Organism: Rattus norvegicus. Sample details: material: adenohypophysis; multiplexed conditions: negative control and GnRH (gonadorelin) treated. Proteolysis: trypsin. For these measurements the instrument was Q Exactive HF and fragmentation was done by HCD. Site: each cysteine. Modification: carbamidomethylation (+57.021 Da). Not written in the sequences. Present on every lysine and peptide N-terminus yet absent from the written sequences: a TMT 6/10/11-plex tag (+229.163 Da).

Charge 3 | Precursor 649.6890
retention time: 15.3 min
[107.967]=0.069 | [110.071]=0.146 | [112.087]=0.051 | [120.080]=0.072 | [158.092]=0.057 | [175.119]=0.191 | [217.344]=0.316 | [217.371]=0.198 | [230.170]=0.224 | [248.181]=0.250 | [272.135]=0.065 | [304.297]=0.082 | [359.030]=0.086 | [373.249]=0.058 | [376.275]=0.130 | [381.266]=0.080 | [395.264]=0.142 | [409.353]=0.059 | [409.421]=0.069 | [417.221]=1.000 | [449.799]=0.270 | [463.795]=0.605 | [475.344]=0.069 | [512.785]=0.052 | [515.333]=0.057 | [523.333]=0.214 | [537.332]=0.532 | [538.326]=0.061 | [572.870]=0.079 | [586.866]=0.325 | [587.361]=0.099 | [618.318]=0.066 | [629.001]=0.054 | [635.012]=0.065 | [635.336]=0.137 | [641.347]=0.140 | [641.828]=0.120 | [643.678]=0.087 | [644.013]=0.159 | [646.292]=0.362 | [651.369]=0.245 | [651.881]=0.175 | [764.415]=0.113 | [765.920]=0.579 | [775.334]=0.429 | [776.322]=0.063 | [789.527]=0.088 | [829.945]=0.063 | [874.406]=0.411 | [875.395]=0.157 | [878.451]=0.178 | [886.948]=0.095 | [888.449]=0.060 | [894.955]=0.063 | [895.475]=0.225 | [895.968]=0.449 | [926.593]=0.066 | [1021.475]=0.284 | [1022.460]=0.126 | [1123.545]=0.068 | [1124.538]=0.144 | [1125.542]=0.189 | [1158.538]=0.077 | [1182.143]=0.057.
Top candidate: KTTHFVEGGDAGNR 0.99
Chemical formula: C78[13C]8H137N23[15N]2O26
Calculated monoisotopic mass: 1946.0376 Da
Precursor mass error: +3.9 ppm
Matched intensity: 55%
Bond coverage: 8 of 13
Measured neutral mass: 1946.045 Da
Residues the ladder does not order: K1-T3, G8-D10, A11-G12
Fragment matches: 175.12 y1; 417.22 y4; 646.29 y7; 775.33 y8; 874.41 y9; 1021.48 y10; 1158.54 y11; 789.53 b3; 395.26 b3²⁺; 926.59 b4; 463.80 b4²⁺; 537.33 b5²⁺; 586.87 b6²⁺; 765.92 b10²⁺; 829.95 b12²⁺; 158.09 y1-NH3; 272.14 y2-NH3; 878.45 b13-NH3²⁺; 643.68 precursor-H2O³⁺; 644.01 precursor-NH3³⁺; 110.07 Imm-H; 112.09 Imm-R-NH3; 120.08 Imm-F; 230.17 cleaved tag